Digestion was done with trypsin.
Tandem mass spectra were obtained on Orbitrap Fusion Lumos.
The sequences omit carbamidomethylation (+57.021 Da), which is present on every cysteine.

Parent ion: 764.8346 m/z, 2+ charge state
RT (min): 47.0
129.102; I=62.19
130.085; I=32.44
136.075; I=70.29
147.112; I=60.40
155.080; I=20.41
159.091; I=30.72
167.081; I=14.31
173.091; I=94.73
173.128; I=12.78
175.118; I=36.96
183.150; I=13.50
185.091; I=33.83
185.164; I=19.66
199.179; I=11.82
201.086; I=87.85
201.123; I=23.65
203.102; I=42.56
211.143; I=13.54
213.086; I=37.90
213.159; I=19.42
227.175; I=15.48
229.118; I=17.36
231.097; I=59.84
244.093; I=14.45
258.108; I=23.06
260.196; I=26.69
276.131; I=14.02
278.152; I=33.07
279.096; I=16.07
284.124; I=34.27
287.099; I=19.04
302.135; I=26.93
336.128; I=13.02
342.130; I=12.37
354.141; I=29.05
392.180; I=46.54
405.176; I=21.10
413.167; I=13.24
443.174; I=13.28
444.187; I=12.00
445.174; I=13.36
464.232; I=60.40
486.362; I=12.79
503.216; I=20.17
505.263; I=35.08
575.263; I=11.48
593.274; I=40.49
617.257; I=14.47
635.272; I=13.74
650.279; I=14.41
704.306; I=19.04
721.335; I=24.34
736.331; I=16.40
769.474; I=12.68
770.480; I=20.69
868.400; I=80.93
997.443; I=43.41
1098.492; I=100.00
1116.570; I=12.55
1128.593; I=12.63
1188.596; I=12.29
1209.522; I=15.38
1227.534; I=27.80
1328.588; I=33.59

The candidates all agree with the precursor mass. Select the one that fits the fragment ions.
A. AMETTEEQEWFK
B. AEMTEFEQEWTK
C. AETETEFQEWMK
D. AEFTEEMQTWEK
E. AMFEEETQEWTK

Which one? C, AETETEFQEWMK.

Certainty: 99%
Peak assignments: [(147.112, "y1 +K"), (278.152, "y2 +M"), (464.232, "y3 +W"), (593.274, "y4 +E"), (721.335, "y5 +Q"), (868.400, "y6 +F"), (997.443, "y7 +E"), (1098.492, "y8 +T"), (1227.534, "y9 +E"), (1328.588, "y10 +T"), (201.086, "b2 +AE"), (302.135, "b3 +T"), (129.102, "y1-H2O"), (130.085, "y1-NH3"), (575.263, "y4-H2O"), (704.306, "y5-NH3"), (1209.522, "y9-H2O"), (284.124, "b3-H2O"), (413.167, "b4-H2O"), (173.091, "a2"), (203.102, "int(ET-CO)"), (213.086, "int(ET-H2O)"), (231.097, "int(ET)"), (258.108, "int(QE)"), (276.131, "int(FQ)"), (405.176, "int(EFQ)"), (444.187, "int(QEW)"), (159.091, "imm. W")]